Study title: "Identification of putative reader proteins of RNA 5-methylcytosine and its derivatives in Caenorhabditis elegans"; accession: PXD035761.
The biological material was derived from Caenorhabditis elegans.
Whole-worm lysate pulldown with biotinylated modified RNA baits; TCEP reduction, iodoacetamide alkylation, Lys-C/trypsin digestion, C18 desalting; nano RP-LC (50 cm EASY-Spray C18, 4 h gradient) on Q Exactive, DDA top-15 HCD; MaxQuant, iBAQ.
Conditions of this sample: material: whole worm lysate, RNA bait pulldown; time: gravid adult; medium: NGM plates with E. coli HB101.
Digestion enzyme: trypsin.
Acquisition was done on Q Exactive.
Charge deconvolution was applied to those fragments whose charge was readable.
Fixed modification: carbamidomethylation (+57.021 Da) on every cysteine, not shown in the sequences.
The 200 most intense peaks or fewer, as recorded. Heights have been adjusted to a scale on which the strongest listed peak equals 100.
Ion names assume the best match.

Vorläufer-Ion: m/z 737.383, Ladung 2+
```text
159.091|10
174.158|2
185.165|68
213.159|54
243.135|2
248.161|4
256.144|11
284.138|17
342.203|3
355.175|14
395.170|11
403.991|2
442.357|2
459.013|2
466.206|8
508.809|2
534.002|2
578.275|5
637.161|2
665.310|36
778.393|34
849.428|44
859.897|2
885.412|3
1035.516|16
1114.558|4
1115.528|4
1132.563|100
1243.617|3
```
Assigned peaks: y10 at 1132.56, a2 at 185.17, b2 at 213.16, y8 at 849.43, y6 at 665.31, y7 at 778.39, internal PW at 284.14, y9 at 1035.52, internal PWA at 355.18, internal PW-CO at 256.14, immonium W at 159.09, y5 at 578.28, y2 at 248.16, y10-H2O at 1114.56, y10-NH3 at 1115.53, y11-H2O at 1243.62, b3 at 342.20, internal LE at 243.14
Top hit: VLEPWALSSNETK, probability 99%
Mods: none
Calculated mass: 1472.7511 Da
Matched intensity: 92%
Bonds covered: 8 of 12
Protein's organism: Caenorhabditis elegans
Measured neutral mass: 1472.751 Da